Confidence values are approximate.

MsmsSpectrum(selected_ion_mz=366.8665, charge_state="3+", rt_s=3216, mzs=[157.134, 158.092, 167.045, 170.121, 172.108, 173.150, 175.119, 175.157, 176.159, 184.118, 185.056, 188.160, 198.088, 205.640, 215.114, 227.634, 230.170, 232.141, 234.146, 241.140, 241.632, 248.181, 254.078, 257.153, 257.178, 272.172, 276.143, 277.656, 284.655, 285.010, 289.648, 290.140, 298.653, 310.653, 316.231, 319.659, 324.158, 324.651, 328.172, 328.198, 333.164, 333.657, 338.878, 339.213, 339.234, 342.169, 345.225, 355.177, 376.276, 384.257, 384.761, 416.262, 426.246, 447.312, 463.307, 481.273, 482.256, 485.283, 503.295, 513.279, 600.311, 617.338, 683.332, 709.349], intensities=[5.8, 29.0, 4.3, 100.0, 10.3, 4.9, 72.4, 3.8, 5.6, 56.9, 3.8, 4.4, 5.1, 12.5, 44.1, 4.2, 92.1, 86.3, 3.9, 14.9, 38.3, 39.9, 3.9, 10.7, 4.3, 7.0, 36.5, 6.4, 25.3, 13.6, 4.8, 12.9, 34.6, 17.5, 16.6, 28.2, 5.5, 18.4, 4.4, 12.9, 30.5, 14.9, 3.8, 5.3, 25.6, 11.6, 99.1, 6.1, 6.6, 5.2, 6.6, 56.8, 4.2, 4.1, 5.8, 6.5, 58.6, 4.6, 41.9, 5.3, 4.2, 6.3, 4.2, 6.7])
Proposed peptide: (tmt)-HDNSAIGR (confident, 99%)
Mods: a TMT 6/10/11-plex tag on the N-terminus | Cleavages seen: 7 of 7 | Source protein: Rho guanine nucleotide exchange factor 12 (ARHGEF12, Q9NZN5) | Position in protein: 610-617 | Stretches of unproven order: none
Ion assignments:
mz,ion
345.225,y3
230.170,whole tag
232.141,y2
175.119,y1
482.256,b2
184.118,b1++
416.262,y4
215.114,y2-NH3
503.295,y5
241.632,b2++
298.653,b3++
333.164,b4-H2O++
158.092,y1-NH3
339.234,a1
333.657,b4-NH3++
328.198,y3-NH3
290.140,b3-NH3++
342.169,b4++
617.338,y6
289.648,b3-H2O++
485.283,y5-H2O
600.311,y6-NH3
683.332,b4

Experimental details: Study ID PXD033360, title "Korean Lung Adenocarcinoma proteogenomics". Taxonomy: Homo sapiens. Conditions of this sample: material: lung tissue; clinical group: never-smoker lung adenocarcinoma without EGFR or ALK alteration; extract: tryptic peptides, high-pH reversed-phase fraction, global proteome; fraction: 10. Digestion: trypsin. Instrument: Q Exactive, HCD.